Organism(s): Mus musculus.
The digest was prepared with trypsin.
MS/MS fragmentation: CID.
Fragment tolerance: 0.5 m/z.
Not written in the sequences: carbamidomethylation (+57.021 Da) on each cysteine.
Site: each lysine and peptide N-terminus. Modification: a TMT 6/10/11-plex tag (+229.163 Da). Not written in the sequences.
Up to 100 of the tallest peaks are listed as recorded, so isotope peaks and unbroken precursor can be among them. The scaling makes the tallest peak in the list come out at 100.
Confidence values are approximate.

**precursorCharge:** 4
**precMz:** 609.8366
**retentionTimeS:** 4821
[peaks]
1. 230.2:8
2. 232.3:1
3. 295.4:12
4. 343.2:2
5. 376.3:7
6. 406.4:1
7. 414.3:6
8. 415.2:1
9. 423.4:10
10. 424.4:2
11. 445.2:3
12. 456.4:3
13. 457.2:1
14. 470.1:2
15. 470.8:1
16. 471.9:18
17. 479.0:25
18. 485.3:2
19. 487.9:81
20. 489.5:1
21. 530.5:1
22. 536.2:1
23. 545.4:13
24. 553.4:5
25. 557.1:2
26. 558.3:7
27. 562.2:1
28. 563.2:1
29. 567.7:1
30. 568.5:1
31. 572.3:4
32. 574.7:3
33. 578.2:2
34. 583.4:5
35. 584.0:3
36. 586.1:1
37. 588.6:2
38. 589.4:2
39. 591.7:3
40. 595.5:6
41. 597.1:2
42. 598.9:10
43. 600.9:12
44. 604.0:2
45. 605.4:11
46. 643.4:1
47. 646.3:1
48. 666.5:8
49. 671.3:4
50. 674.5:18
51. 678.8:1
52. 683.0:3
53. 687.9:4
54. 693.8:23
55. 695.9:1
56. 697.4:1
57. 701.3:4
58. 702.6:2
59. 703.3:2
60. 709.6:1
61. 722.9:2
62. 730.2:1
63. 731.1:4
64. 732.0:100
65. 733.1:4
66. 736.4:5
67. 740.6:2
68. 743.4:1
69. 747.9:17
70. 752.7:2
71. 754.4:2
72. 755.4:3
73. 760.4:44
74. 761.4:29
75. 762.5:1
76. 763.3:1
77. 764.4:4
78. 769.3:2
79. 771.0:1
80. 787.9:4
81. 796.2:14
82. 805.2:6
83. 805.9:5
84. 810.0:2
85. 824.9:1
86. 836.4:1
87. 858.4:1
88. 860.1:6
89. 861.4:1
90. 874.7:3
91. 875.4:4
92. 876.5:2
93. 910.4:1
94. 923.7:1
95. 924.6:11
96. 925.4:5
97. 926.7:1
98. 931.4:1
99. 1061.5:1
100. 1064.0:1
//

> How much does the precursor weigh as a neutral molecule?
Using (m/z − 1.00728) × 4, the mass is 2435.317 Da.

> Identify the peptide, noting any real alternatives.
  TNIIRDYLEDQQEGRK (0.99)

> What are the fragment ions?
* 295.4 = y3^2
* 376.3 = y1
* 445.2 = b2
* 471.9 = b6^2
* 487.9 = y6^2
* 545.4 = y7^2
* 558.3 = b3
* 600.9 = b8-18^2 or y8-18^2
* 605.4 = prec-18^4
* 666.5 = y9^2
* 674.5 = b9^2
* 732.0 = b10^2
* 747.9 = y10^2
* 796.2 = b11^2
* 860.1 = b12^2
* 924.6 = b13^2 or b6-18

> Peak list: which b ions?
b2, b3, b6, b9, b10, b11 and b12.

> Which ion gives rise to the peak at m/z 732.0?
The signal at m/z 732.0 corresponds to b10^2, namely the first 10 residues (TNIIRDYLED), charge 2+.

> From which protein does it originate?
Squalene synthase (Fdft1, P53798), residues 214 to 229 (not unique: other genes encoding it, 1).